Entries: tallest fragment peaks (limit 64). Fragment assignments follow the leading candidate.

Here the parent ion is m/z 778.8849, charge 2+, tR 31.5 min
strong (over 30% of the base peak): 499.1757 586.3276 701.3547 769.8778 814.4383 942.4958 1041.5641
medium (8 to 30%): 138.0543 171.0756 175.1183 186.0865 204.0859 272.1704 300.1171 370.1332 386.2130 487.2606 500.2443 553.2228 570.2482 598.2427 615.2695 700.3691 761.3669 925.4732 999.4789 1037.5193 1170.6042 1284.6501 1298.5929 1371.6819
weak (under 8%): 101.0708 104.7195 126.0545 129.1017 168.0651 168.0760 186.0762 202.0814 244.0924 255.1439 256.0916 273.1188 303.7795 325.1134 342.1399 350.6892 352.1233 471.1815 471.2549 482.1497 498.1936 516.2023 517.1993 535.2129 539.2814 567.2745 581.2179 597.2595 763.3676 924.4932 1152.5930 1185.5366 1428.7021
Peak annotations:
a1: 101.0708
b2-H2O: 168.0760
y1: 175.1183
b2: 186.0865
int SN: 202.0814
int NE: 244.0924
y2-NH3: 255.1439
b3-NH3: 256.0916
y2: 272.1704
b3: 273.1188
b4-NH3: 370.1332
y3: 386.2130
y4: 487.2606
b5-H2O: 498.1936
b5-NH3: 499.1757
b5: 516.2023
y5: 586.3276
b6-H2O: 597.2595
b6-NH3: 598.2427
b6: 615.2695
y6: 701.3547
precursor-H2O++: 769.8778
y7: 814.4383
y8-H2O: 924.4932
y8-NH3: 925.4732
y8: 942.4958
y9: 1041.5641
y10-H2O: 1152.5930
y10: 1170.6042
y11: 1284.6501
y12: 1371.6819
y13: 1428.7021
Sequence: QGSNEVQLDVTNPR, almost certain
Formula: C63H105N21O25
Mass error: -2.4 ppm
Matched intensity: 72%
Cleavages seen: 13 of 13
Order taken from the database: none

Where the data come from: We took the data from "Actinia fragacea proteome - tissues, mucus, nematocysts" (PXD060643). The sample is from Actinia fragacea. Conditions of this sample: extract: SDT buffer protein extract, trypsin digest. The peptides come from proteins digested with trypsin. MS/MS on Q Exactive HF, fragmentation by HCD.